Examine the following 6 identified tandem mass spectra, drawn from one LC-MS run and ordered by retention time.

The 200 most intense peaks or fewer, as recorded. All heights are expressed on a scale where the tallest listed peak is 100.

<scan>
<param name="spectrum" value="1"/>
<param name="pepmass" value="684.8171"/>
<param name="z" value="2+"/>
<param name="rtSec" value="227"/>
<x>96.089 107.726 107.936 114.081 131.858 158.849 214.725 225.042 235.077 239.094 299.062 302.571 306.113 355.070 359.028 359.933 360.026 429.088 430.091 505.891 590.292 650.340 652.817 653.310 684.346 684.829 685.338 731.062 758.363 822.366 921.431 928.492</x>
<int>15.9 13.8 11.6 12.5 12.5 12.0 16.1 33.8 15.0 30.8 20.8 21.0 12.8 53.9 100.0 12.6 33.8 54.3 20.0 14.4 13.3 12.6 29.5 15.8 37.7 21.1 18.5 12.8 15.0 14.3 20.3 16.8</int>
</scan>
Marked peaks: 650.34 is y(5); 822.37 is y(7) +GD; 921.43 is y(8) +V; 235.08 is b(2) +M[Oxidation]S; 306.11 is b(3) +A; 928.49 is y(9)-CH4SO; 652.82 is precursor-CH4SO++
Plausible peptides:
1. M[Oxidation]SAAAVGDKM[Oxidation]AER (prob. 0.90)

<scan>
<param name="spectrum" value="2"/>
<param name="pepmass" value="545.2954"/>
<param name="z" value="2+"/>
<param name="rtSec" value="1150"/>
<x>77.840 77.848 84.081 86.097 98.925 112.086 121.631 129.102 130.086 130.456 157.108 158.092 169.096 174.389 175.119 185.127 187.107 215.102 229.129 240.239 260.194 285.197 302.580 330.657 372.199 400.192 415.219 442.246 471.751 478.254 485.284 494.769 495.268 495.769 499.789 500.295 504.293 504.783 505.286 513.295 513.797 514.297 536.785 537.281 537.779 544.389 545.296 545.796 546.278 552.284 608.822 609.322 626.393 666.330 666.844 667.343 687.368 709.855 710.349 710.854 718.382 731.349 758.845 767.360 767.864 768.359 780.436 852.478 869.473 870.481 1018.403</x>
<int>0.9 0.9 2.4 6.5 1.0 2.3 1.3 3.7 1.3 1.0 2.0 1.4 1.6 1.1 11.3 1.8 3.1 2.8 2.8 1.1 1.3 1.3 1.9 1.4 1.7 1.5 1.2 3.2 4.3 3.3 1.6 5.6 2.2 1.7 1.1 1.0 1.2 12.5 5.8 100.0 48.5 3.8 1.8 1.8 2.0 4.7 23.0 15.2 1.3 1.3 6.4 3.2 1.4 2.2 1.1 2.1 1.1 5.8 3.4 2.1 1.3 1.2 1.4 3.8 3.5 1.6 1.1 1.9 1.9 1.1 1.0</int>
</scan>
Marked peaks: 175.12 is y(1) +R; 400.19 is b(3) +RNE; 330.66 is b(5)++ +LM[Oxidation]; 731.35 is b(6) +A; 157.11 is y(1)-H2O; 158.09 is y(1)-NH3; 229.13 is y(2)-NH3; 780.44 is b(7)-CH4SO; 372.20 is a(3); 513.30 is precursor-CH4SO++; 536.79 is precursor-NH3++; 545.30 is precursor++; 86.10 is immonium L/I; 112.09 is immonium R-NH3; 513.80 is precursor-CH4SO++ M+1; 514.30 is precursor-CH4SO++ M+2; 545.80 is precursor++ M+1
Plausible peptides:
1. RNELM[Oxidation]ALAR (prob. 0.90)

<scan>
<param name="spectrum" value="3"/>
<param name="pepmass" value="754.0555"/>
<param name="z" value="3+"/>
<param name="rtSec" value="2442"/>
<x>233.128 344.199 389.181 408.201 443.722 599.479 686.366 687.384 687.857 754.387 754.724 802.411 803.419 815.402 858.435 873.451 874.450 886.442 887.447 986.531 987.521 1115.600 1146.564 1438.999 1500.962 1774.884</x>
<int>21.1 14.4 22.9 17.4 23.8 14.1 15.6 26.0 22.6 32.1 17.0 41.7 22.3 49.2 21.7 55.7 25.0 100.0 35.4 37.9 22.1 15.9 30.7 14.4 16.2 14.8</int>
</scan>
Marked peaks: 687.38 is y(6); 344.20 is y(6)++; 802.41 is y(7) +D; 873.45 is y(8) +A; 986.53 is y(9) +L; 687.86 is y(12)++ +PYQ; 686.37 is b(6); 815.40 is b(7) +E; 408.20 is b(7)++; 886.44 is b(8) +A; 443.72 is b(8)++; 1146.56 is b(10) +PY; 389.18 is int(PYQ); 803.42 is y(7) M+1; 874.45 is y(8) M+1; 887.45 is b(8) M+1
Plausible peptides:
1. FRPDVAEAPYQLADNNVGRK (prob. 0.90)

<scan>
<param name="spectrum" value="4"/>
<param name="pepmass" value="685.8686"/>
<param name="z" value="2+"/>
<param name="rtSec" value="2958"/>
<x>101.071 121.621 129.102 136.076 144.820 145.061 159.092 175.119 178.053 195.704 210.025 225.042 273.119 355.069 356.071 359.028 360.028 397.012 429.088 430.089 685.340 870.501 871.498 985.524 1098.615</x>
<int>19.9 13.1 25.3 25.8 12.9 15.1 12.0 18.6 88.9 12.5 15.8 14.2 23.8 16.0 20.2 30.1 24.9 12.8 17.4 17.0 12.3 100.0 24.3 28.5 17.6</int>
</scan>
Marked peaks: 175.12 is y(1) +R; 870.50 is y(8); 985.52 is y(9) +D; 1098.62 is y(10) +L; 145.06 is b(2) +SG; 273.12 is b(3) +Q; 101.07 is immonium Q; 871.50 is y(8) M+1
Plausible peptides:
1. SGQLDPAIEVVSR (prob. 0.90)

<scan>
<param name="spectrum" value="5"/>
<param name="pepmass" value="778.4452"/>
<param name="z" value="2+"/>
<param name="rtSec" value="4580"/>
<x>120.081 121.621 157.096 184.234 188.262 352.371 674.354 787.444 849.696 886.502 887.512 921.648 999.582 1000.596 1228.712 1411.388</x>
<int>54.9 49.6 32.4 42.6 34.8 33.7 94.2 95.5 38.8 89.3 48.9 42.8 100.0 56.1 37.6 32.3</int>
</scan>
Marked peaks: 674.35 is y(6); 787.44 is y(7) +L; 886.50 is y(8) +V; 999.58 is y(9) +L; 157.10 is b(2) +VG; 887.51 is y(8) M+1
Plausible peptides:
1. VGATDILVLNIANSR (prob. 0.90)

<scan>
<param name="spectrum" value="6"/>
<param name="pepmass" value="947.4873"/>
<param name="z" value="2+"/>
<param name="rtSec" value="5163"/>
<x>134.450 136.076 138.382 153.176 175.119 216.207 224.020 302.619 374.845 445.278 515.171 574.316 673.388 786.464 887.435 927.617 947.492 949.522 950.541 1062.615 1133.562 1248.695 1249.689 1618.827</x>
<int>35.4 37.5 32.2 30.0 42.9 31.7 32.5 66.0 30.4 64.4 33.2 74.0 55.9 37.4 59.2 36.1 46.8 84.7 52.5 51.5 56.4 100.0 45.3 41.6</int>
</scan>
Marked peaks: 445.28 is y(4); 574.32 is y(5) +E; 673.39 is y(6) +V; 786.46 is y(7) +L; 949.52 is y(8) +Y; 1062.62 is y(9) +I; 1248.70 is y(10) +W; 515.17 is b(5)-H2O; 136.08 is immonium Y; 1249.69 is y(10) M+1
Plausible peptides:
1. ESDNSLWIYLVEGIQK (prob. 0.90)

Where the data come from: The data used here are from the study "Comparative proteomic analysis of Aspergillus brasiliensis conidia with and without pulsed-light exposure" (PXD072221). The sample derives from Aspergillus brasiliensis CBS 101740. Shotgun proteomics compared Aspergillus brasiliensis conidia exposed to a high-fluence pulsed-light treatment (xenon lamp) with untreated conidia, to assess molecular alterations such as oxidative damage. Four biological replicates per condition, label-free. Sample details: strain: CBS 101740; material: conidia; treatment: pulsed light; dose: 1.24 J/cm2. Enzyme used for proteolysis: trypsin. The instrument used was Q Exactive HF.